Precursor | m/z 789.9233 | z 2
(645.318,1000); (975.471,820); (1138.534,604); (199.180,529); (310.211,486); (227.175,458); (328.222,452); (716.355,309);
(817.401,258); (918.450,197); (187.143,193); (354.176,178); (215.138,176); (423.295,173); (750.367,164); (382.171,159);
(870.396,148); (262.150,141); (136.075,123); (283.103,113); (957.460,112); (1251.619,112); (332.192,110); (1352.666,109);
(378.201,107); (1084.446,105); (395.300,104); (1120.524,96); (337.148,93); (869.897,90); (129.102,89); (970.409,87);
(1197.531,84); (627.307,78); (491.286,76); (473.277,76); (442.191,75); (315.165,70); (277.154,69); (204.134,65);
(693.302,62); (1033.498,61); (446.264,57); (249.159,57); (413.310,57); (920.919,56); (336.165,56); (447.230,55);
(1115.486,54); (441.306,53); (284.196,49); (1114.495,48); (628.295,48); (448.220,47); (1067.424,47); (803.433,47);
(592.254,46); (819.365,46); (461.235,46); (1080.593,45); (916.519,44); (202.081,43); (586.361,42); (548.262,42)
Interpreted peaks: y1-H2O 129.102; immonium Y 136.075; internal-LT-CO 187.143; a2 199.180; y2 204.134; internal-LT 215.138; b2 227.175; internal-LY-CO 249.159; internal-LY 277.154; b3-H2O 310.211; y3-NH3 315.165; b3 328.222; y3 332.192; internal-TLY 378.201; a4 413.310; b4-H2O 423.295; b4 441.306; internal-PSEQ 442.191; y4 461.235; internal-LTLY 491.286; y5 548.262; b5-H2O 586.361; y6-H2O 627.307; y6-NH3 628.295; y6 645.318; y7 716.355; y8 817.401; b9-H2O 916.519; y9 918.450; y10-H2O 957.460; y10 975.471; y11-H2O 1120.524; y11 1138.534; y12 1251.619; y13 1352.666
Peptide: LLTLYGTTAPSEQGK
Assignment confidence: confident
PTMs: none; Formula: C70H115N17O24; Intensity explained: 76%; Bonds covered: 12 of 14; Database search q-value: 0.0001; Neutral mass: 1577.832 Da; Residues the ladder does not order: G14-K15

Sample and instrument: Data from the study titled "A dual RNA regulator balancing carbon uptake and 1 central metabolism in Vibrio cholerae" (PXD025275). The biological material was derived from Vibrio cholerae O1 biovar El Tor str. N16961. Recorded for this sample: material: cell lysate immunoprecipitate; genotype: wild type with SPA-tagged vcdP over-expression plasmid; treatment: anti-FLAG pull-down; medium: LB; time: mid-log phase. Digested with trypsin. How were the spectra acquired? On Q Exactive Plus, using HCD.